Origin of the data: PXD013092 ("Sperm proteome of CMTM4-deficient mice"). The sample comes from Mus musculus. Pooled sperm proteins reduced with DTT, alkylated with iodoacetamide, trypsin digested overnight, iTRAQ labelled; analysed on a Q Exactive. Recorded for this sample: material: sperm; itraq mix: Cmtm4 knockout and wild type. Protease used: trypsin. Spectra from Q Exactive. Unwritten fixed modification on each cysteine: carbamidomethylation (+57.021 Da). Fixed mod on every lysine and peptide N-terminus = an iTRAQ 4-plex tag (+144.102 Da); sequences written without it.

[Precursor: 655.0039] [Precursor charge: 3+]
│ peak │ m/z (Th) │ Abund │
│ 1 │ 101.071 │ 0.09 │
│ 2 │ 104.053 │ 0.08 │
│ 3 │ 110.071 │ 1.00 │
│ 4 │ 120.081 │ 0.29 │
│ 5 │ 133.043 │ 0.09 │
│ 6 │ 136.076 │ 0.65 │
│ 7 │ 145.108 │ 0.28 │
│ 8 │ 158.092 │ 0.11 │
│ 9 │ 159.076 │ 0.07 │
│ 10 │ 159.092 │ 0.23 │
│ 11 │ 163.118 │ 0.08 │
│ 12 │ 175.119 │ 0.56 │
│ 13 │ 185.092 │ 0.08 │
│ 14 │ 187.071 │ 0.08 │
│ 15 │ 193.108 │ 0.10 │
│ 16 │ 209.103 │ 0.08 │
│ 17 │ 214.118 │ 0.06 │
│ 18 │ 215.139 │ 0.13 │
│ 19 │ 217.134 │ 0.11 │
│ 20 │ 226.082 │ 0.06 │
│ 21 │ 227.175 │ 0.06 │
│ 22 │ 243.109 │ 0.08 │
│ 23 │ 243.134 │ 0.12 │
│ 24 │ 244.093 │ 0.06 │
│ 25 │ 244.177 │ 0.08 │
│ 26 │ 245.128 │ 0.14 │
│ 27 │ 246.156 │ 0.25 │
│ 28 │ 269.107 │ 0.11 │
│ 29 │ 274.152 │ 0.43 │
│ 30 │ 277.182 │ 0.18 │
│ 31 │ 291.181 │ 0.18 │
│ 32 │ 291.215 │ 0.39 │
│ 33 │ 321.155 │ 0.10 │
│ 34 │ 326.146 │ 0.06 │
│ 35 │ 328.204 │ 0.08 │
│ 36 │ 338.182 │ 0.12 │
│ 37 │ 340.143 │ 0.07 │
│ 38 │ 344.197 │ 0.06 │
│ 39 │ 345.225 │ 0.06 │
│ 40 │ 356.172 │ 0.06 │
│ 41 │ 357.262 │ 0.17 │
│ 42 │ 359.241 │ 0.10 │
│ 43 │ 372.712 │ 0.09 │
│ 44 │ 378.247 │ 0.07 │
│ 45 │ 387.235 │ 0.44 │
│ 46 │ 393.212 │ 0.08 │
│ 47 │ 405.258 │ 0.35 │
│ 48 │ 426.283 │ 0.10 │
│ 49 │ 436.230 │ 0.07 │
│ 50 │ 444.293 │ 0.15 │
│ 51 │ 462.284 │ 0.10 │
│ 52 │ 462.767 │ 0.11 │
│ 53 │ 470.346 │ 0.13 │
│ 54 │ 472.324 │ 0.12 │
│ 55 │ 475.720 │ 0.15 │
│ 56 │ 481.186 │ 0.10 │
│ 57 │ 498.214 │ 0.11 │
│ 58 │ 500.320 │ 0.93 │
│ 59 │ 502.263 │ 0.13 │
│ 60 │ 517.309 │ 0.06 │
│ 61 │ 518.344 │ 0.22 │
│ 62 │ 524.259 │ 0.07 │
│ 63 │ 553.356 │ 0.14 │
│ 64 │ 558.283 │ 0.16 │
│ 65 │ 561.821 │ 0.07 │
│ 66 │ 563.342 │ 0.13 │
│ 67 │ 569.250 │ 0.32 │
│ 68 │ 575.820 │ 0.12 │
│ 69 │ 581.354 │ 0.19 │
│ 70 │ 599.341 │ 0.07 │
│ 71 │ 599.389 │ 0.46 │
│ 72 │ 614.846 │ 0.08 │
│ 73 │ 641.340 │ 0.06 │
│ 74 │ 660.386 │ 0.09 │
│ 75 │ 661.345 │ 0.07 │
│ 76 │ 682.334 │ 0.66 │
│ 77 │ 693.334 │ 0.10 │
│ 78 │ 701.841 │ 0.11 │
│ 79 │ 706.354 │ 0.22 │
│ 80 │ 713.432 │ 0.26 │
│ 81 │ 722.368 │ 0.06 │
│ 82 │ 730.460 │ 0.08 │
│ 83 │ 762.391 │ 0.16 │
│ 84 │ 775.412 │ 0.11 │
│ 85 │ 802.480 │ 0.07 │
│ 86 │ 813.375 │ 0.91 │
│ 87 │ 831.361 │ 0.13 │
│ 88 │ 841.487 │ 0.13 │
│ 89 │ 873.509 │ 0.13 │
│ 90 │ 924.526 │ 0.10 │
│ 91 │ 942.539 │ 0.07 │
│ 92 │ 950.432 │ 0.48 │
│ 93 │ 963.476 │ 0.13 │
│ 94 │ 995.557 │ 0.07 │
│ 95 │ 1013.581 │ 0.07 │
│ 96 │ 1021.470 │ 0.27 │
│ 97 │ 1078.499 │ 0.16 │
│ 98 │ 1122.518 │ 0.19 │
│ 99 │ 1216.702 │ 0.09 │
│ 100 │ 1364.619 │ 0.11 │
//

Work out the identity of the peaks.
{"y1 +R": 175.119, "y2 +Y": 338.182, "y3 +C": 498.214, "y4 +A": 569.250, "y5 +L": 682.334, "y6 +M": 813.375, "y7 +H": 950.432, "y7(2+)": 475.720, "y8 +A": 1021.470, "y9 +T": 1122.518, "y11 +NQ": 1364.619, "b1 +E": 274.152, "b2 +I": 387.235, "b3 +L": 500.320, "b4 +V": 599.389, "b5 +N": 713.432, "b6 +Q": 841.487, "b7 +T": 942.539, "b8 +A": 1013.581, "b9(2+) +H": 575.820, "b10(2+) +M": 641.340, "y1-17": 158.092, "y2-17": 321.155, "y3-17": 481.186, "b7-18": 924.526, "b8-18": 995.557, "a1": 246.156, "a2": 359.241, "a3": 472.324, "int(AH)": 209.103, "int(VN)": 214.118, "int(IL)": 227.175, "int(NQ)": 243.109, "int(HM)": 269.107, "int(AHM)": 340.143, "imm. Q": 101.071, "imm. M": 104.053, "imm. H": 110.071, "imm. C(cam)": 133.043, "imm. Y": 136.076, "tag ion": 145.108}

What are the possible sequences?
#1 EILVNQTAHMLACYR (confidence 99%)

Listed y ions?
y1, y2, y3, y4, y5, y6, y7, y8, y9 and y11.